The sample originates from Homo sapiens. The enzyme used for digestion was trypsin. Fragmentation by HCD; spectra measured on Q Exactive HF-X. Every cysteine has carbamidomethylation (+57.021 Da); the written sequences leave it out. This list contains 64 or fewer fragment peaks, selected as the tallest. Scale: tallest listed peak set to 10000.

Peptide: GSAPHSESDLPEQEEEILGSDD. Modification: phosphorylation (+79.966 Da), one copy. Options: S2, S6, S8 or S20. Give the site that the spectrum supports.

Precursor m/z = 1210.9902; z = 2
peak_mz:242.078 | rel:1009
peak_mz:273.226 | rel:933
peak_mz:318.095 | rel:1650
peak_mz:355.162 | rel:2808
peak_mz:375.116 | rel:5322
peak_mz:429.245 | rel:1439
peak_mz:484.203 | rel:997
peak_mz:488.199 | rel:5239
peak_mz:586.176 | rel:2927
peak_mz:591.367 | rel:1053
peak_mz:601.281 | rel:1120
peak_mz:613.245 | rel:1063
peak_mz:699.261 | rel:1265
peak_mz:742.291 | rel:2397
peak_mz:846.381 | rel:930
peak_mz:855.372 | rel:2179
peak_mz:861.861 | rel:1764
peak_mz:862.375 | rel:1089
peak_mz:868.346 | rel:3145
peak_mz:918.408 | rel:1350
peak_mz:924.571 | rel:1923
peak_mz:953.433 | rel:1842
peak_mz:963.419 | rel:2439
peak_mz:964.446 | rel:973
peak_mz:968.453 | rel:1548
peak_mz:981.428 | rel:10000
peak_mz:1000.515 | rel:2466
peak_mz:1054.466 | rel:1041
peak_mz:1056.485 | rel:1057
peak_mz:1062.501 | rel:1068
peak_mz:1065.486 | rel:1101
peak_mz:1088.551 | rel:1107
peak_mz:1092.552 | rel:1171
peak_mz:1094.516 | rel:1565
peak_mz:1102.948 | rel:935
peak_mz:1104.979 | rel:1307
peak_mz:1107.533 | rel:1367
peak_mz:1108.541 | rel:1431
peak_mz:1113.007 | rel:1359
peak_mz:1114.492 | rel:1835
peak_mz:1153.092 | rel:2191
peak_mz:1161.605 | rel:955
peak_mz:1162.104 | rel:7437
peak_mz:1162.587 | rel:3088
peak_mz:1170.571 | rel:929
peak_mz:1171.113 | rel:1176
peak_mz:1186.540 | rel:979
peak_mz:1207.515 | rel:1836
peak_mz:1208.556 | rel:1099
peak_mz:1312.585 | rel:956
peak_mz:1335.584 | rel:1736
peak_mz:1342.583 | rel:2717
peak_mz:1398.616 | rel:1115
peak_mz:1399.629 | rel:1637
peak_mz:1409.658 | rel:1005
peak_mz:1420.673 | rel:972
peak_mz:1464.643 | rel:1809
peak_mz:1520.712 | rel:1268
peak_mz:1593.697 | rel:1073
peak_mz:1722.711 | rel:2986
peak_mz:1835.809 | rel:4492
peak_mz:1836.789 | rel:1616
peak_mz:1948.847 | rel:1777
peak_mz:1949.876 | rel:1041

It sits on S20: GSAPHSESDLPEQEEEILGS[Phospho]DD. Judged by b9 at 868.346, b10 at 981.428 and b17 at 1835.809, the fit is to S20 and not to S8. With the modification on S20 there is a fit to b9 at 868.346, b10 at 981.428 and b17 at 1835.809; with it on S6 there is not. Fits S20, not S2: b9 at 868.346, b10 at 981.428 and b17 at 1835.809.

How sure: near certain, 99%
Fragment annotation:
| m/z | ion |
|---|---|
| 318.095 | y3-H3PO4 |
| 355.162 | int(PEQ) |
| 375.116 | y4-H3PO4 |
| 484.203 | int(PEQE) |
| 488.199 | y5-H3PO4 |
| 586.176 | y5 |
| 601.281 | y6-H3PO4 |
| 613.245 | int(PEQEE) |
| 699.261 | y6 |
| 742.291 | int(PEQEEE) |
| 861.861 | b16^2 |
| 868.346 | b9 |
| 918.408 | b17^2 |
| 953.433 | a10 |
| 963.419 | b10-H2O |
| 981.428 | b10 |
| 1207.515 | b12 |
| 1335.584 | b13 |
| 1722.711 | b16 |
| 1835.809 | b17 |